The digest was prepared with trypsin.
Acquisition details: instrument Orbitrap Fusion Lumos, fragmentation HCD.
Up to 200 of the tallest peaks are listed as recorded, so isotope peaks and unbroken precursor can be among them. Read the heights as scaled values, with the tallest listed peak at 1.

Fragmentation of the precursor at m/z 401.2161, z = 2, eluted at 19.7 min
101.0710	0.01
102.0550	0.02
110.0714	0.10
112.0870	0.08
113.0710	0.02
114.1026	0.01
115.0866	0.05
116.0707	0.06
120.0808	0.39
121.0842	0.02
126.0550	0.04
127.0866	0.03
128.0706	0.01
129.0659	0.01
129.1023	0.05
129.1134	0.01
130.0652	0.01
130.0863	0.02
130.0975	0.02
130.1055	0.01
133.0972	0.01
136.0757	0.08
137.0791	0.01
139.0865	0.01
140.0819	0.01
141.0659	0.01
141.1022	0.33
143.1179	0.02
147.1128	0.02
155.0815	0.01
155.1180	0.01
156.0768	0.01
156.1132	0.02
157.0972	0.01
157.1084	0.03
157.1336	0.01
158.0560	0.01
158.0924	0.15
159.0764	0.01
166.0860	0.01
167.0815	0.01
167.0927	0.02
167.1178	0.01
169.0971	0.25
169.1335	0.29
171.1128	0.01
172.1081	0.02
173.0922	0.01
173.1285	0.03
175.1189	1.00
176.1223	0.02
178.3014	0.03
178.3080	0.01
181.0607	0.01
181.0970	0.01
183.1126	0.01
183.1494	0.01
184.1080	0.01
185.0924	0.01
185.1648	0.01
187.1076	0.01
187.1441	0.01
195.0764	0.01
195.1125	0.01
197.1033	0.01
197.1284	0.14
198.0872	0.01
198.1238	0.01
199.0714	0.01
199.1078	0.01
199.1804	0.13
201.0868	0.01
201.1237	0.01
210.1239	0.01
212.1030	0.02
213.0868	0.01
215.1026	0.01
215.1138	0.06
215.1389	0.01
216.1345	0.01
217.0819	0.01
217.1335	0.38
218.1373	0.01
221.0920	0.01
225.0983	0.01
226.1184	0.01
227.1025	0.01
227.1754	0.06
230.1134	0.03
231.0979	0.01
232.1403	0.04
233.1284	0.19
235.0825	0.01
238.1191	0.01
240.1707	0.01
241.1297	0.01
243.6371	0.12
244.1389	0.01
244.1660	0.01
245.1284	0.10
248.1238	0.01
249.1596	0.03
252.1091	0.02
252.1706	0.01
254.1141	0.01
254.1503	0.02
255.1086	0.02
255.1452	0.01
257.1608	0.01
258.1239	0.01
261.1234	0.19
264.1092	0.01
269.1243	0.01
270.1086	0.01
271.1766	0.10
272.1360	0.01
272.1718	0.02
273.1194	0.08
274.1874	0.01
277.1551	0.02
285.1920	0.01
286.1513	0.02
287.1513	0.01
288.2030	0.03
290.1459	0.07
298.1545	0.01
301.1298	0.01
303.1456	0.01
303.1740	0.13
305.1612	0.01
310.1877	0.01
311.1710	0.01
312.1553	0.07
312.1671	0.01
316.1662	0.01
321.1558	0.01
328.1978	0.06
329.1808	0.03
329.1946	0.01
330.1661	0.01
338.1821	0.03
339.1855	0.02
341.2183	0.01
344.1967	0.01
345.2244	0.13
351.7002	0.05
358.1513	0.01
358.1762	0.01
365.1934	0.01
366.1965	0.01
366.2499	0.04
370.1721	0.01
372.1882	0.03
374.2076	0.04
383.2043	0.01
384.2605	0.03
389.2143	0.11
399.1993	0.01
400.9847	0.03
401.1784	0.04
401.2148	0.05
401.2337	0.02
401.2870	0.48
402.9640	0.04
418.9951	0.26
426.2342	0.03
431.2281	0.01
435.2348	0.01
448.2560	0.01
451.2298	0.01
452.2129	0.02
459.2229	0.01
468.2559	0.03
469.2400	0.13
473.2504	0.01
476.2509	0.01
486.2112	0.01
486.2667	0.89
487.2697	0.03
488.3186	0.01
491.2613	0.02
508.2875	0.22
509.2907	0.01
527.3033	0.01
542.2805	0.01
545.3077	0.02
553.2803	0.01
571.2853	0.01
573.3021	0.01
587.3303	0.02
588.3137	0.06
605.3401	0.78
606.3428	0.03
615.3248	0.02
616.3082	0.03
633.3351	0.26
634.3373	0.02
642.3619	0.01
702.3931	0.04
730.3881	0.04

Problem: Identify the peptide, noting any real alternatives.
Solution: {"APFPVDR": "99%"}

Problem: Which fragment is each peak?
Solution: 175.1189: y1, 290.1459: y2, 389.2143: y3, 486.2667: y4, 243.6371: y4++, 633.3351: y5, 730.3881: y6, 169.0971: b2, 316.1662: b3, 157.1084: y1-H2O, 158.0924: y1-NH3, 272.1360: y2-H2O, 273.1194: y2-NH3, 372.1882: y3-NH3, 468.2559: y4-H2O, 469.2400: y4-NH3, 615.3248: y5-H2O, 616.3082: y5-NH3, 298.1545: b3-H2O, 141.1022: a2, 401.2148: p++, 169.1335: PV-CO internal, 187.1076: VD-CO internal, 197.1284: PV internal, 215.1026: VD internal, 217.1335: PF-CO internal, 245.1284: PF internal, 312.1553: PVD internal, 344.1967: FPV internal, 459.2229: FPVD internal, 112.0870: immonium R-NH3, 120.0808: immonium F, 129.1134: immonium R, 121.0842: immonium F isotope, 176.1223: y1 isotope, 218.1373: PF-CO internal isotope, 244.1389: y4++ isotope, 487.2697: y4 isotope, 634.3373: y5 isotope

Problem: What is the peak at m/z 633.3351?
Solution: Ion y5 is the peak at m/z 633.3351: the last 5 residues (FPVDR), charge 1+.